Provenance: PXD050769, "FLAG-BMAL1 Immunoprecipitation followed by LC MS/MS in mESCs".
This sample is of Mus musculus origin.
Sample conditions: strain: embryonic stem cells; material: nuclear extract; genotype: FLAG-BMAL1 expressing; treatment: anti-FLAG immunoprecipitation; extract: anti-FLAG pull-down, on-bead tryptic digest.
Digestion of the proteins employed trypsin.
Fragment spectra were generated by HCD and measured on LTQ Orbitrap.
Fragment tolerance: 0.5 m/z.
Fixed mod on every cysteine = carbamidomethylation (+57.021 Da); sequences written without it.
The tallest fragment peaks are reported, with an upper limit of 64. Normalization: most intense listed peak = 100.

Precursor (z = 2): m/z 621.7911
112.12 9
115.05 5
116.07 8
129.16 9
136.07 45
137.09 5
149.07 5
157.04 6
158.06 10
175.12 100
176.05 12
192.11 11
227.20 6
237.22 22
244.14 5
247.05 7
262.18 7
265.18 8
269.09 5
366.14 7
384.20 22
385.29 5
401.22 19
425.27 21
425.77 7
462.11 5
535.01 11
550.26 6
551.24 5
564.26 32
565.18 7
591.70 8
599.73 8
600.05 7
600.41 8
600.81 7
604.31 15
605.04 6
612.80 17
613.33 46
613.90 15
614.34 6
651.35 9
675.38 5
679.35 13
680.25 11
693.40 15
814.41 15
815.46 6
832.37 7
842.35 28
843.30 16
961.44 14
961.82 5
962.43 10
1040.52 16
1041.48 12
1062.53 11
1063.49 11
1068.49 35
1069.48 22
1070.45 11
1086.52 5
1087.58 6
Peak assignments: 175.12 -> y1; 401.22 -> y3; 564.26 -> y4; 693.40 -> y5; 425.27 -> y6^2; 265.18 -> b2; 550.26 -> b4; 679.35 -> b5; 842.35 -> b6; 1068.49 -> b8; 157.04 -> y1-H2O; 158.06 -> y1-NH3; 384.20 -> y3-NH3; 675.38 -> y5-H2O; 832.37 -> y6-NH3; 961.44 -> y7-NH3; 1062.53 -> y8-NH3; 247.05 -> b2-H2O; 237.22 -> a2; 366.14 -> a3; 651.35 -> a5; 814.41 -> a6; 612.80 -> prec-H2O^2; 385.29 -> y3-NH3 M+1; 565.18 -> y4 M+1; 843.30 -> b6 M+1; 1069.48 -> b8 M+1
Best match: YTEREYPER
Chance of being right: 0.99
Modified residues: none; Molecular formula: C54H79N15O19; Monoisotopic mass: 1241.5677 Da; From protein: BCLAF1 and THRAP3 family member 3 (Bclaf3, A2AG58); Taxon: Mus musculus